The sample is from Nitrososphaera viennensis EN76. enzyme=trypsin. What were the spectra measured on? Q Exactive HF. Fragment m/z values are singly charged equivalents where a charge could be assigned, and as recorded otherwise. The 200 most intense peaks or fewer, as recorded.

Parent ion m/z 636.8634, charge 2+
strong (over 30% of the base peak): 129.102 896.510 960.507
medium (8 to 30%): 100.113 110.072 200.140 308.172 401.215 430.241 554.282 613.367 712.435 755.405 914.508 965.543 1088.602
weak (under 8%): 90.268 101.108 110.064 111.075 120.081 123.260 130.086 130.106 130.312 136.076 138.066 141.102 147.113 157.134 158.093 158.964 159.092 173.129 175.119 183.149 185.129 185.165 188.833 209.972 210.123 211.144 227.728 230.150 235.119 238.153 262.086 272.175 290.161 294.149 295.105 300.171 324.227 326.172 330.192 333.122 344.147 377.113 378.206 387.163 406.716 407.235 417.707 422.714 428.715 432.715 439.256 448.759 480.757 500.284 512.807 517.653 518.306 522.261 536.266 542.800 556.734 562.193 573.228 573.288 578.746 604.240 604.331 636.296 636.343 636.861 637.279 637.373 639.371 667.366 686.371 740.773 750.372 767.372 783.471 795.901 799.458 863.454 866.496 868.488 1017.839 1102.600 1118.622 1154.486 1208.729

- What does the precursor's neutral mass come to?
  1271.712 Da, found by subtracting 1.00728 from the m/z and multiplying the difference by 2.

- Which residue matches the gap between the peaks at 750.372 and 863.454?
  The match is leucine or isoleucine (L/I): gap 113.082, residue mass 113.084.

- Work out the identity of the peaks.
  m/z 129.102: y1-H2O
m/z 960.507: y8
m/z 896.510: y8-CH4SO
m/z 1088.602: y9
m/z 636.861: precursor++
m/z 147.113: y1
m/z 750.372: y6
m/z 157.134: a2
m/z 294.149: y2
m/z 863.454: y7
m/z 130.106: y1-H2O iso1
m/z 480.757: y8++
m/z 522.261: y4
m/z 573.288: y5-CH4SO
m/z 185.129: b2
m/z 866.496: b8
m/z 686.371: y6-CH4SO
m/z 407.235: y3
m/z 448.759: y8-CH4SO++
m/z 799.458: y7-CH4SO
m/z 130.086: y1-NH3
m/z 101.108: imm(K)
m/z 230.150: y2-CH4SO

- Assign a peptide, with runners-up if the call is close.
  - LAKPIIDDIM[Oxidation]K	confident, 99%

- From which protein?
  Nitrogen regulatory protein P-II (NVIE_014570, A0A060HJJ5), residues 71 to 81.

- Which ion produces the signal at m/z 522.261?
  Identity of m/z 522.261: y4 - the last 4 residues (DIMK), charge 1+.

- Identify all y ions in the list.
  y1, y2, y3, y4, y6, y7, y8 and y9.

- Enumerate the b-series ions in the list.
  b2 and b8.